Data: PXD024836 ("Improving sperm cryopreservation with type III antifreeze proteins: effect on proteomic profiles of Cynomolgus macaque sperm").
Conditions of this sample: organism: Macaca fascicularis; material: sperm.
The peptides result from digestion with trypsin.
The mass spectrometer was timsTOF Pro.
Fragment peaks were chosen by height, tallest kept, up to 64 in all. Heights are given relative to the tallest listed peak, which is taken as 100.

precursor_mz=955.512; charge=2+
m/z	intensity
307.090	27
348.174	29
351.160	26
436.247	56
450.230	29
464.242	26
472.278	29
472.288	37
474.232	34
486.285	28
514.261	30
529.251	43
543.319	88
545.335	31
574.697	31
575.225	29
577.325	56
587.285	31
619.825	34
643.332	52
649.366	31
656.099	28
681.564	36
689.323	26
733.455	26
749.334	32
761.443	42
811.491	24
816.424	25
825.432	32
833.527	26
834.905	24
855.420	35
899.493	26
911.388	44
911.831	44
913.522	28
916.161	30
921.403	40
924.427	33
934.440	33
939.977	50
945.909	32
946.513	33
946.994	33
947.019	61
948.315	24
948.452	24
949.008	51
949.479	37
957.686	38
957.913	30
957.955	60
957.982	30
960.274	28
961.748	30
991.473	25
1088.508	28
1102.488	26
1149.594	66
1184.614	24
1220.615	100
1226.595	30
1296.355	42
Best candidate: LPN(-nh3)GLVIASLENYAPLSR
Estimated probability: 35%
Other contenders: other (65%)
Neutral mass: 1909.009 Da
Fragment annotation:
307.090	27	?
348.174	29	?
351.160	26	?
436.247	56	?
450.230	29	?
464.242	26	?
472.278	29	?
472.288	37	y4
474.232	34	?
486.285	28	?
514.261	30	?
529.251	43	?
543.319	88	y5
545.335	31	?
574.697	31	?
575.225	29	?
577.325	56	b6
587.285	31	?
619.825	34	?
643.332	52	?
649.366	31	?
656.099	28	?
681.564	36	?
689.323	26	?
733.455	26	a8
749.334	32	?
761.443	42	b8
811.491	24	?
816.424	25	?
825.432	32	?
833.527	26	?
834.905	24	?
855.420	35	?
899.493	26	?
911.388	44	?
911.831	44	?
913.522	28	?
916.161	30	?
921.403	40	?
924.427	33	?
934.440	33	?
939.977	50	?
945.909	32	?
946.513	33	p-H2O++
946.994	33	?
947.019	61	p-NH3++
948.315	24	?
948.452	24	?
949.008	51	?
949.479	37	y8
957.686	38	?
957.913	30	?
957.955	60	?
957.982	30	?
960.274	28	?
961.748	30	?
991.473	25	?
1088.508	28	?
1102.488	26	?
1149.594	66	y10
1184.614	24	?
1220.615	100	y11
1226.595	30	?
1296.355	42	?